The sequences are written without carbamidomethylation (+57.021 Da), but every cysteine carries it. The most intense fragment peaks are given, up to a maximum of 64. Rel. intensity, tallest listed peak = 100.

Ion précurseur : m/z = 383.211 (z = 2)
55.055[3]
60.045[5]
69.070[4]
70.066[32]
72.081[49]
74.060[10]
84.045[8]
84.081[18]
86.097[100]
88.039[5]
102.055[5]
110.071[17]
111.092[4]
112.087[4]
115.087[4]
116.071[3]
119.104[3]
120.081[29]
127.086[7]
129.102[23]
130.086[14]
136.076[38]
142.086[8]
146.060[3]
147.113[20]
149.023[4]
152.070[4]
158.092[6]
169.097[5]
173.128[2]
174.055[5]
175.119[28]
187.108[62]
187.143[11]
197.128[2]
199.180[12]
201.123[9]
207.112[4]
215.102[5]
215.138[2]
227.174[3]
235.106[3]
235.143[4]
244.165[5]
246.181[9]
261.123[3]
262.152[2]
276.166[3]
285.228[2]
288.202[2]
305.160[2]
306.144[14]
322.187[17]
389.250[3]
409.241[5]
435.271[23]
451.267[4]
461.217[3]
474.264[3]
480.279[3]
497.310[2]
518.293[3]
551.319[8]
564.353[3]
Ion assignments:
y1+: 147.11
y2+: 246.18
y3+: 409.24
y4+: 480.28
y5+: 551.32
y5++: 276.17
b2+: 215.10
y1-H2O+: 129.10
y1-NH3+: 130.09
a1+: 88.04
a2+: 187.11
int. AAY: 306.14
V immonium: 72.08
K-NH3 immonium: 84.08
Y immonium: 136.08
Best candidate: DVAAYVK
Estimated confidence: 98%
Not ruled out: none found
Elemental formula: C35H56N8O11
Monoisotopic mass: 764.4069 Da
Intensity explained: 39%
Cleavages seen: 5 of 6
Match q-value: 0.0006
Protein's organism: Schistosoma mansoni
Observed mass: 764.407 Da
Residues the ladder does not order: D1-V2

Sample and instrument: Sample species: Schistosoma mansoni. The sample: material: male head; time: adult, 45 days after mouse infection; sex: male. Proteolytic enzyme: trypsin.